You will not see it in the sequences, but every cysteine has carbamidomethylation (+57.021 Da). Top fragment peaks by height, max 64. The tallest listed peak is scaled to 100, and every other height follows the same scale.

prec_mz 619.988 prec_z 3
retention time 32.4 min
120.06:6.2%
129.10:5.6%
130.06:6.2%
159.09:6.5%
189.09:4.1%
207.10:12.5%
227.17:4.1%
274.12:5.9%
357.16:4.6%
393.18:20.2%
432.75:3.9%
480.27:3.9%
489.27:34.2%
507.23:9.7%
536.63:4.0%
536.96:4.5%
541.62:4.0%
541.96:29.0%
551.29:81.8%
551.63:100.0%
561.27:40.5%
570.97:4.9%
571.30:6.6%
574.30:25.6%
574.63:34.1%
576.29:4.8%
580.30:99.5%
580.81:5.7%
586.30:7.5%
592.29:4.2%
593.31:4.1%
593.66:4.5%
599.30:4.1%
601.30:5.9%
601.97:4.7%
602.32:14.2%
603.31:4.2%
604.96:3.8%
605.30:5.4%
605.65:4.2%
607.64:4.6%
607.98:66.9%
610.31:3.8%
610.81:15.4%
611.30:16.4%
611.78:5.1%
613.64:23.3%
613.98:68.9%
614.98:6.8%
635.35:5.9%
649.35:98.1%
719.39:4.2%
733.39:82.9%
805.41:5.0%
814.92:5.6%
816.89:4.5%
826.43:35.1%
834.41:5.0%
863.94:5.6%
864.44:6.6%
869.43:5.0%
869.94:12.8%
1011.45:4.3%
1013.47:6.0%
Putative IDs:
1. FRLQYRPAQHPAWST, high
PTMs: none | Share of listed intensity explained: 36% | Measured neutral mass: 1856.942 Da | Order not shown by the fragments: R2-R6, P7-Q9, P11-A12
What each peak is:
- 120.06: y1
- 207.10: y2
- 393.18: y3
- 561.27: y5
- 570.97: y14^3
- 432.75: b6^2
- 580.81: b9^2
- 649.35: b10^2
- 733.39: b12^2
- 826.43: b13^2
- 869.94: b14^2
- 189.09: y2-H2O
- 613.98: parent-H2O^3
- 159.09: immonium W
- 571.30: y14^3 isotope

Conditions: Fragment ions were generated by HCD. Sample: chemically synthesised peptides.